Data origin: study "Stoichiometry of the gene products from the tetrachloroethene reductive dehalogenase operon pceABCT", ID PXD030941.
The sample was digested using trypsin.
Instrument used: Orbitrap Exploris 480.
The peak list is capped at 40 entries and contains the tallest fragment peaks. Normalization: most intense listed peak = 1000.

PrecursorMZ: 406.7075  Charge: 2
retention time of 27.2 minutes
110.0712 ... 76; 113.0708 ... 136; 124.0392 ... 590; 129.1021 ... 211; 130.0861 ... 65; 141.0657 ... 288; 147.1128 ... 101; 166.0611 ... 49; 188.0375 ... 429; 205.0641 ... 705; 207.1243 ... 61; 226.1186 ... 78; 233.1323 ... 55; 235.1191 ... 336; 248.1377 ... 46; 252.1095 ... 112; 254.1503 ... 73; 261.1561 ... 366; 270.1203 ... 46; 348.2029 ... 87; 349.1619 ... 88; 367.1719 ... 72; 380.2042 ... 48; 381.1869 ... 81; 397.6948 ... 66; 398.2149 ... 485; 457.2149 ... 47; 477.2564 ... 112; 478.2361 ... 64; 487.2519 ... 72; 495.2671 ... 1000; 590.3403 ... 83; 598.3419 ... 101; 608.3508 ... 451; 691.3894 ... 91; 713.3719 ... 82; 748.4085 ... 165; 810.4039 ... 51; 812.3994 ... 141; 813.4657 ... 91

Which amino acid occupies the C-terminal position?
Lysine [K].

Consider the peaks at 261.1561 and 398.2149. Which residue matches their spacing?
Peak-to-peak difference 137.0588; matches histidine (H), residue mass 137.0589.

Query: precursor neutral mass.
It comes to 811.400 Da, via (m/z − 1.00728) × 2.

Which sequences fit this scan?
  GM[+15.9949]LPHNK: high, 99%

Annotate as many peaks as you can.
110.0712 -> imm. H | 129.1021 -> y1-H2O | 130.0861 -> y1-NH3 | 141.0657 -> b2-CH4SO | 147.1128 -> y1 | 205.0641 -> b2 | 207.1243 -> int. PH-CO | 235.1191 -> int. PH | 248.1377 -> y4^2+ | 252.1095 -> int. HN | 254.1503 -> b3-CH4SO | 261.1561 -> y2 | 348.2029 -> int. LPH | 349.1619 -> int. PHN | 380.2042 -> y3-H2O | 381.1869 -> y3-NH3 | 398.2149 -> y3 | 477.2564 -> y4-H2O | 478.2361 -> y4-NH3 | 495.2671 -> y4 | 608.3508 -> y5 | 691.3894 -> y6-CH4SO

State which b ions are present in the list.
b2.

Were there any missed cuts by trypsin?
The peptide contains none.